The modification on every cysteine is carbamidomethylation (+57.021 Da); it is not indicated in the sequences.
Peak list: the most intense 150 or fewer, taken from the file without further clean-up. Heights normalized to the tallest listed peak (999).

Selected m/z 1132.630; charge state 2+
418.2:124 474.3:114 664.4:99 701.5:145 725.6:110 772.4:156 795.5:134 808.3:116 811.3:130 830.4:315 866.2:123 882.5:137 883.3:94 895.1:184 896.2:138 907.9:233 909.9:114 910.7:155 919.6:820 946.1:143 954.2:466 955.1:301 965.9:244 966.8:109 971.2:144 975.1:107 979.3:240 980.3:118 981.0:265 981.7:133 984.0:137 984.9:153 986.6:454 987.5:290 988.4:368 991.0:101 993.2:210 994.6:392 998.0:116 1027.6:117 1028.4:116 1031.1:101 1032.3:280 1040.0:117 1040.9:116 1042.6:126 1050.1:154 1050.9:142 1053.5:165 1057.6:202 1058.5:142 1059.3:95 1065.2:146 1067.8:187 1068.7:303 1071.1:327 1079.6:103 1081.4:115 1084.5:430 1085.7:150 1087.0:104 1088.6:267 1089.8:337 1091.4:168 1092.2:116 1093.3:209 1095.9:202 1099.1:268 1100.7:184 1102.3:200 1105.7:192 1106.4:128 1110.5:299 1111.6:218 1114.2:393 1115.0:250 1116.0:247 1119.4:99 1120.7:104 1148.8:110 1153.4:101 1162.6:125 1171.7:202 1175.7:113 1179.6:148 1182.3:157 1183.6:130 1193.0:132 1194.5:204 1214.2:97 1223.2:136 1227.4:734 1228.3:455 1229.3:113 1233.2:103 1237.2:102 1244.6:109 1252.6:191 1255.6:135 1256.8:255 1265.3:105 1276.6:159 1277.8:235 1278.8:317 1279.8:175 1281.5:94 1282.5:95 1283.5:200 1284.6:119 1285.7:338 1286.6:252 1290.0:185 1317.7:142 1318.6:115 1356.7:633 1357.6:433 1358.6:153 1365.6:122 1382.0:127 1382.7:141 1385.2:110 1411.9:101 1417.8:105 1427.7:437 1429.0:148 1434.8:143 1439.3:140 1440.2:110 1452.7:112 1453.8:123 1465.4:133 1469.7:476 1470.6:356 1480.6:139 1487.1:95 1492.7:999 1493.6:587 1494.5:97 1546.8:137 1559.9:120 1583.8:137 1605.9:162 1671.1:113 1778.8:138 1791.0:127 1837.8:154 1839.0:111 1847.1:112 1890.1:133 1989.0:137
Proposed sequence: ALLEPASLIANNAGVEGAVVVEK
Posterior probability: 0.99
Competing matches: none close
Modified residues: none
Protein's organism: Ceratopteris richardii
Measured neutral mass: 2263.245 Da
Peak annotations: y4 at 474.3 | b7-H2O at 664.4 | y7 at 701.5 | b8 at 795.5 | y8 at 830.4 | y19++ at 919.6 | y10 at 986.6 | y10 iso1 at 987.5 | y11 at 1057.6 | y11 iso1 at 1058.5 | y12 at 1171.7 | b13 at 1278.8 | b13 iso1 at 1279.8 | y13 at 1285.7 | y13 iso1 at 1286.6 | b14-H2O at 1317.7 | b14-H2O iso1 at 1318.6 | y14 at 1356.7 | y14 iso1 at 1357.6 | b15-NH3 at 1417.8 | b15 at 1434.8 | y15 at 1469.7 | y15 iso1 at 1470.6 | b16-NH3 at 1546.8 | b19 at 1791.0 | y19 at 1837.8 | b20 at 1890.1 | b21 at 1989.0

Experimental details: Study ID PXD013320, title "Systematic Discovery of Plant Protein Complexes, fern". Sampled organism(s): Ceratopteris richardii. Sample details: run type: fraction series; material: frond extract; extract: native extract, size exclusion chromatography. The proteins underwent trypsin digestion. Data acquired on Orbitrap Fusion. MS2 resolution: low (0.5 m/z tolerance).